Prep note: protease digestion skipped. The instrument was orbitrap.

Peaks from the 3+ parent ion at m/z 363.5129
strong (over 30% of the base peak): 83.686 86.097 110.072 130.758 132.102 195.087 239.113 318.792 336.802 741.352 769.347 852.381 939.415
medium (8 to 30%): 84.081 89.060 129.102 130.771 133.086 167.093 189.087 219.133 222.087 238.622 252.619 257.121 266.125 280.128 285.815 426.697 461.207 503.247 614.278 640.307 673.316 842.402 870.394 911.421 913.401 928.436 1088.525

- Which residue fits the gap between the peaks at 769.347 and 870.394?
  A gap of 101.047 fits threonine (T), residue mass 101.048.

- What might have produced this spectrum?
  THAGHAGHTSL [firm, 99%]

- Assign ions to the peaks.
  741.35 -> a8; 769.35 -> b8; 86.10 -> immonium L/I; 110.07 -> immonium H; 239.11 -> b2; 852.38 -> b9-H2O; 939.42 -> b10-H2O; 132.10 -> y1; 195.09 -> GH internal; 219.13 -> y2; 266.13 -> HAG internal; 167.09 -> GH-CO internal; 842.40 -> a9; 1088.53 -> parent; 614.28 -> b7-H2O; 189.09 -> TS internal; 252.62 -> b5 2+; 870.39 -> b9; 426.70 -> b9-H2O 2+

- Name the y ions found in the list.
  y1 and y2.

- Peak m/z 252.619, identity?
  Assignment for m/z 252.619: b5 2+, i.e. the first 5 residues (THAGH), charge 2+.

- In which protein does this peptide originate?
  ATP-dependent RNA helicase DHX15 (DHX15, O43143), residues 101 to 111.

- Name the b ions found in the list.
  b2, b5, b8 and b9.